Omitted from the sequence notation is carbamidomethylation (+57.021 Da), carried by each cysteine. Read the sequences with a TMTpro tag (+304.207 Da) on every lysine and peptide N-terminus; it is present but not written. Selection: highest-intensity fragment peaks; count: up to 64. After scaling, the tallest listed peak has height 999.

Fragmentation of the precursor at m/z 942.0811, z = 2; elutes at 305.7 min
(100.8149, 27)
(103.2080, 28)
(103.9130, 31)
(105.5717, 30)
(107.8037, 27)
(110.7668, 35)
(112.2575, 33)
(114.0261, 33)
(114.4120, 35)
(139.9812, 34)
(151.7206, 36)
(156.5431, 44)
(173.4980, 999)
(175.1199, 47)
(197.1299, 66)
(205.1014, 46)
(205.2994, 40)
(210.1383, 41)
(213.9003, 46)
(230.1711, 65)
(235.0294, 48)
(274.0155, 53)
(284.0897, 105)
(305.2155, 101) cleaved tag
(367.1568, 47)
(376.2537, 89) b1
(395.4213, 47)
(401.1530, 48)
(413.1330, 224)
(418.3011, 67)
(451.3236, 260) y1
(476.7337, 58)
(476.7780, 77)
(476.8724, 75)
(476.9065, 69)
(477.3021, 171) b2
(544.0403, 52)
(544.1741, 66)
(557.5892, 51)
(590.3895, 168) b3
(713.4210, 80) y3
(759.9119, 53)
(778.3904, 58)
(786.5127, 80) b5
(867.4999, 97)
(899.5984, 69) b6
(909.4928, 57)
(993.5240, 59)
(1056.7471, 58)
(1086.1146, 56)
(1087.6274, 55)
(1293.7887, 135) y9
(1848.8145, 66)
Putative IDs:
* ATLPVIATVFDK (high)
Modifications: only the fixed ones; Monoisotopic mass: 1882.1425 Da; Cleavages seen: 7 of 11; Protein match: Regulator of MON1-CCZ1 complex (Rmc1, Q8VC42); Species: Mus musculus; Precursor neutral mass: 1882.148 Da

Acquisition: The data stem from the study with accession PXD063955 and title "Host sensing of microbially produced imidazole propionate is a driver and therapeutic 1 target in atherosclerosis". Species of origin: Mus musculus. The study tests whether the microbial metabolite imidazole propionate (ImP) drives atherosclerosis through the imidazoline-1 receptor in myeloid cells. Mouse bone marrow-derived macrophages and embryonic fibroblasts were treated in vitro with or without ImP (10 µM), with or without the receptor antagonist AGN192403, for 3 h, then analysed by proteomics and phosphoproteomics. Digested with trypsin. Instrument and fragmentation method: Orbitrap Fusion, HCD.